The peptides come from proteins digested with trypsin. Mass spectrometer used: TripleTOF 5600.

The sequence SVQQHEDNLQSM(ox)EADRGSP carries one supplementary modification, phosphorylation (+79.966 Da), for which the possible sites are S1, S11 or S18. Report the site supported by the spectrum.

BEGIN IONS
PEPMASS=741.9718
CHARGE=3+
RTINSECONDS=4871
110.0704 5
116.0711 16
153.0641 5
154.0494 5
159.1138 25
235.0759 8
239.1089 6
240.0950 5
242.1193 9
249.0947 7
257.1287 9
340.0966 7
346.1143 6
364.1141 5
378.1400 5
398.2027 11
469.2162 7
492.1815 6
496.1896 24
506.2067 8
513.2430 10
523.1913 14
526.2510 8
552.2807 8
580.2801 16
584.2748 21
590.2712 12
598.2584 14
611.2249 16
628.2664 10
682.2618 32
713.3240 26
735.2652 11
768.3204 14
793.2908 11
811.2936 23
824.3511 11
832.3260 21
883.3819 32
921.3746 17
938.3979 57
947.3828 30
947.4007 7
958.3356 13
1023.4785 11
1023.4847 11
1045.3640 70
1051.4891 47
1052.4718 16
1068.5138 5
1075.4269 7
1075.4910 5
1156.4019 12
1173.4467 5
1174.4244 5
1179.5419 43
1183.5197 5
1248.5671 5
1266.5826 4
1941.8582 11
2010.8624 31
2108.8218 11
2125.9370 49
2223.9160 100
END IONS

Looking at y4 at 496.1896, y6 at 682.2618 and y7 at 811.2936, the match is with S18, not with S11. Agreement with b8 at 938.3979, y9 at 1045.3640 and b9 at 1051.4891 is found for S18 but not for S1. Modified at S18: SVQQHEDNLQSM(ox)EADRGS(ph)P.

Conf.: 0.99
Annotated peaks: imm. H = 110.0704, y1 = 116.0711, a2 = 159.1138, int(SM(ox)) = 235.0759, y5-H3PO4++ = 257.1287, y3 = 340.0966, int(QSM(ox)E) = 492.1815, y4 = 496.1896, y5-H3PO4 = 513.2430, y9++ = 523.1913, b9++ = 526.2510, b5 = 580.2801, y6-H3PO4 = 584.2748, b10++ = 590.2712, y5 = 611.2249, y6 = 682.2618, y7-H3PO4 = 713.3240, y7-H2O = 793.2908, y7 = 811.2936, b7 = 824.3511, b8-NH3 = 921.3746, b8 = 938.3979, y9-H3PO4 = 947.3828, y8 = 958.3356, a9 = 1023.4847, y9 = 1045.3640, b9 = 1051.4891, y10-H3PO4 = 1075.4269, y10-NH3 = 1156.4019, y10 = 1173.4467, b10 = 1179.5419, b11-H2O = 1248.5671, b11 = 1266.5826, b17 = 1941.8582, b18-H3PO4 = 2010.8624, b18 = 2108.8218, parent = 2223.9160